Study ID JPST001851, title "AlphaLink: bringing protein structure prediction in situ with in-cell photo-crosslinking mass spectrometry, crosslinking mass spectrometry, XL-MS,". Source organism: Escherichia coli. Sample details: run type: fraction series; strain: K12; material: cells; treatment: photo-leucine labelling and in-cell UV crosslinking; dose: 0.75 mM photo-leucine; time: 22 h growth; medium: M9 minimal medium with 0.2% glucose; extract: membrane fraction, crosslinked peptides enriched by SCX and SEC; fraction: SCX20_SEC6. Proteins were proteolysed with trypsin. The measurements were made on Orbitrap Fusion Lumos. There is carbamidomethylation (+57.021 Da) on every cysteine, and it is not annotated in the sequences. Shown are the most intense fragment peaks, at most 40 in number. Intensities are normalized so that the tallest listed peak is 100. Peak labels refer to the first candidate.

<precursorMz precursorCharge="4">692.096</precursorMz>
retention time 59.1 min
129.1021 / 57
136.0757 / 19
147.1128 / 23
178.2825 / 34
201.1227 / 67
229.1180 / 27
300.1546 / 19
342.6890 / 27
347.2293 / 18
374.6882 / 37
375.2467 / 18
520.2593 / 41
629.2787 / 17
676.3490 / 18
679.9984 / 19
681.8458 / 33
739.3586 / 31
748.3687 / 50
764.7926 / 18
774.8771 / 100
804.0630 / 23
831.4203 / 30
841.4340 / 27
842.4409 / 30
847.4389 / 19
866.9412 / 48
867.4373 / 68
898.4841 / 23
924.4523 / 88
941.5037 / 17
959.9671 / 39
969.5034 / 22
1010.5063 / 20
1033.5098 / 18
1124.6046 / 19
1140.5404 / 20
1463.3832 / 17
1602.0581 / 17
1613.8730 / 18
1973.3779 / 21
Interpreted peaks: 129.1021 (y1-H2O), 147.1128 (y1), 201.1227 (a2), 229.1180 (b2), 300.1546 (int. DAL), 347.2293 (y3), 374.6882 (b6^2), 520.2593 (int. KPFM(ox)), 679.9984 (b18^3), 681.8458 (y11^2), 739.3586 (y12^2), 748.3687 (b6), 774.8771 (y13^2), 831.4203 (y14^2), 847.4389 (b7), 866.9412 (y15^2), 867.4373 (y15^2 13C), 924.4523 (y16^2), 959.9671 (y17^2), 969.5034 (b9-CH4SO), 1033.5098 (b9)
Suggested sequence: DIKPFM(ox)VADALADFSRDEHLMSLK
Est. probability: 0.99
Explained intensity: 68%
Source protein: Enterobactin synthase component B (entB, P0ADI5)
Protein positions: 168-191
Precursor neutral mass: 2764.355 Da
Order not fixed by the main ion series: D1-I2, K3-M6, F14-E18, H19-M21, S22-L23